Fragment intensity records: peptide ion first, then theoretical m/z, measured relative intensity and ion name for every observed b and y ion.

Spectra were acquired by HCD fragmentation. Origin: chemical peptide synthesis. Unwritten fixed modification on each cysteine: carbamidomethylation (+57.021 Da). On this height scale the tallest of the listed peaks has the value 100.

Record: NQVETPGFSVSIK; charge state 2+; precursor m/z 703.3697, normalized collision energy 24
147.113(3) y(1); 243.109(100) b(2); 260.197(1) y(2); 342.177(44) b(3); 347.229(7) y(3); 417.740(2) y(8)^2; 446.297(2) y(4); 468.263(1) y(9)^2;
471.220(15) b(4); 533.329(4) y(5); 572.267(11) b(5); 646.348(2) y(12)^2; 680.398(1) y(6); 737.419(3) y(7); 834.472(58) y(8); 935.520(29) y(9);
1064.562(52) y(10); 1163.631(51) y(11)

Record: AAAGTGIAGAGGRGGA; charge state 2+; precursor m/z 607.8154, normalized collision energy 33
143.081(18) b(2); 214.119(7) b(3); 271.140(6) b(4); 372.188(3) b(5); 417.220(4) y(5); 429.209(7) b(6); 474.242(21) y(6); 506.270(3) b(13)^2;
536.778(2) y(14)^2; 542.293(5) b(7); 545.279(11) y(7); 563.292(2) b(15)^2; 602.300(72) y(8); 613.330(2) b(8); 673.338(100) y(9); 786.422(14) y(10);
843.443(37) y(11); 944.491(10) y(12); 1001.512(13) y(13); 1072.549(6) y(14)

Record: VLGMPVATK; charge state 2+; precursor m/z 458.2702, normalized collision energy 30
147.113(3) y(1); 213.160(21) b(2); 248.160(7) y(2); 270.181(15) b(3); 319.198(14) y(3); 408.736(1) y(8)^2; 515.319(49) y(5); 646.359(5) y(6);
703.381(100) y(7); 816.465(24) y(8)

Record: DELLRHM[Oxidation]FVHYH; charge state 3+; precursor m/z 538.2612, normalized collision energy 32
156.077(100) y(1); 228.603(1) y(3)^2; 245.077(45) b(2); 319.140(31) y(2); 358.161(7) b(3); 382.706(7) b(6)^2; 425.189(4) y(6)^2; 456.199(14) y(3);
493.719(4) y(7)^2; 529.758(11) b(8)^2; 555.267(7) y(4); 571.769(10) y(8)^2; 579.292(7) b(9)^2; 627.346(11) b(5); 628.311(31) y(9)^2; 647.822(14) b(10)^2;
684.853(29) y(10)^2; 702.336(7) y(5); 729.353(4) b(11)^2; 749.375(3) y(11)^2; 764.405(9) b(6); 911.440(1) b(7); 1157.577(5) b(9)

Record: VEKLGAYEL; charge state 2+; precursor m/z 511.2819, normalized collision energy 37
132.102(100) y(1); 229.118(24) b(2); 261.145(5) y(2); 357.213(6) b(3); 381.213(4) b(7)^2; 424.208(4) y(3); 470.297(15) b(4); 527.319(4) b(5);
598.356(24) b(6); 665.350(4) y(6); 761.419(16) b(7); 793.445(31) y(7); 890.462(6) b(8); 922.488(15) y(8)

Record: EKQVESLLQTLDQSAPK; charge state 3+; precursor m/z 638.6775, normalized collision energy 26
147.113(10) y(1); 244.166(44) y(2); 258.145(5) b(2); 315.203(9) y(3); 379.706(5) y(7)^2; 386.203(6) b(3); 402.235(13) y(4); 407.719(8) b(7)^2;
430.230(9) y(8)^2; 464.261(7) b(8)^2; 494.259(10) y(9)^2; 528.290(5) b(9)^2; 530.293(14) y(5); 550.801(6) y(10)^2; 578.814(9) b(10)^2; 614.314(11) b(5);
645.320(79) y(6); 692.870(2) b(12)^2; 701.346(10) b(6); 758.404(62) y(7); 800.415(3) b(14)^2; 814.430(54) b(7); 828.944(6) y(15)^2; 835.933(3) b(15)^2;
859.452(100) y(8); 927.515(26) b(8); 987.511(48) y(9); 1055.573(13) b(9); 1100.595(6) y(10); 1156.621(3) b(10); 1213.679(2) y(11)

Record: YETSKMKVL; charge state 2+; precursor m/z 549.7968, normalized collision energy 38
132.102(37) y(1); 231.170(34) y(2); 293.113(100) b(2); 359.265(31) y(3); 394.161(15) b(3); 403.744(11) y(7)^2; 490.306(16) y(4); 609.288(9) b(5);
618.401(15) y(5); 705.433(12) y(6); 740.328(20) b(6); 806.480(43) y(7); 935.523(11) y(8)

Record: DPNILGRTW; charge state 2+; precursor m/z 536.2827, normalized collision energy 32
205.097(9) y(1); 213.087(14) b(2); 306.145(2) y(2); 327.130(29) b(3); 440.214(13) b(4); 462.246(3) y(3); 478.769(5) y(8)^2; 519.267(60) y(4);
553.298(2) b(5); 632.352(100) y(5); 745.436(32) y(6); 859.478(27) y(7); 867.468(3) b(8)

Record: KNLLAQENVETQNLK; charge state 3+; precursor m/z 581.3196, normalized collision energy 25
147.113(6) y(1); 243.145(1) b(2); 260.197(4) y(2); 270.679(2) b(5)^2; 302.177(4) y(5)^2; 334.708(4) b(6)^2; 356.229(6) b(3); 366.698(1) y(6)^2;
374.240(8) y(3); 399.229(7) b(7)^2; 416.232(5) y(7)^2; 456.251(13) b(8)^2; 469.313(25) b(4); 502.298(10) y(4); 505.785(18) b(9)^2; 537.775(1) y(9)^2;
540.350(24) b(5); 570.306(4) b(10)^2; 601.804(1) y(10)^2; 603.346(60) y(5); 668.409(20) b(6); 732.389(100) y(6); 797.452(15) b(7); 831.457(23) y(7);
911.495(29) b(8); 945.500(13) y(8); 1010.563(7) b(9); 1074.543(7) y(9)

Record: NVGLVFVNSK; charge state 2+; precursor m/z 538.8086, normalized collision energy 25
214.119(42) b(2); 234.145(1) y(2); 271.140(16) b(3); 348.188(5) y(3); 384.224(10) b(4); 447.256(5) y(4); 481.787(3) y(9)^2; 483.293(4) b(5);
594.325(20) y(5); 693.393(29) y(6); 806.477(8) y(7); 863.499(100) y(8)

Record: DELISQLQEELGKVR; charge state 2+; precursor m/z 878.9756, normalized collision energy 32
175.119(10) y(1); 245.077(90) b(2); 274.187(8) y(2); 358.161(100) b(3); 402.282(3) y(3); 459.304(16) y(4); 471.245(18) b(4); 536.311(3) y(9)^2;
558.277(6) b(5); 572.388(12) y(5); 600.341(4) y(10)^2; 643.857(22) y(11)^2; 686.336(5) b(6); 700.399(12) y(12)^2; 701.430(15) y(6); 756.941(7) y(13)^2;
799.420(5) b(7); 821.462(2) y(14)^2; 830.473(20) y(7); 958.532(35) y(8); 1071.616(30) y(9); 1199.674(15) y(10); 1286.706(61) y(11); 1399.790(9) y(12)

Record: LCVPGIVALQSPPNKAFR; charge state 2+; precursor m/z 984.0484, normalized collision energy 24
640.349(8) b(6); 797.957(100) y(15)^2; 829.468(15) y(7); 847.491(15) y(16)^2; 916.500(15) y(8); 1044.558(15) y(9); 1228.680(15) y(11); 1327.748(15) y(12);
1594.906(15) y(15)

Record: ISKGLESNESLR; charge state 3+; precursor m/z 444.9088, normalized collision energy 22
175.119(6) y(1); 201.123(9) b(2); 288.203(7) y(2); 309.664(6) y(5)^2; 314.687(9) b(6)^2; 353.180(9) y(6)^2; 358.203(2) b(7)^2; 375.235(39) y(3);
386.240(1) b(4); 415.224(7) b(8)^2; 417.701(2) y(7)^2; 479.746(8) b(9)^2; 499.324(2) b(5); 502.754(1) y(9)^2; 504.278(33) y(4); 566.801(19) y(10)^2;
610.318(100) y(11)^2; 618.321(16) y(5); 628.366(10) b(6); 705.353(15) y(6); 715.398(5) b(7); 829.441(6) b(8); 834.395(1) y(7); 1004.501(2) y(9)

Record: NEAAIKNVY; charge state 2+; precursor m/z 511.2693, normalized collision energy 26
182.081(68) y(1); 244.093(100) b(2); 281.150(4) y(2); 315.130(53) b(3); 371.198(6) b(7)^2; 386.167(30) b(4); 395.193(3) y(3); 499.251(12) b(5);
523.287(42) y(4); 627.346(7) b(6); 636.372(37) y(5); 707.409(50) y(6); 741.389(33) b(7); 778.446(98) y(7); 840.457(46) b(8); 907.488(4) y(8)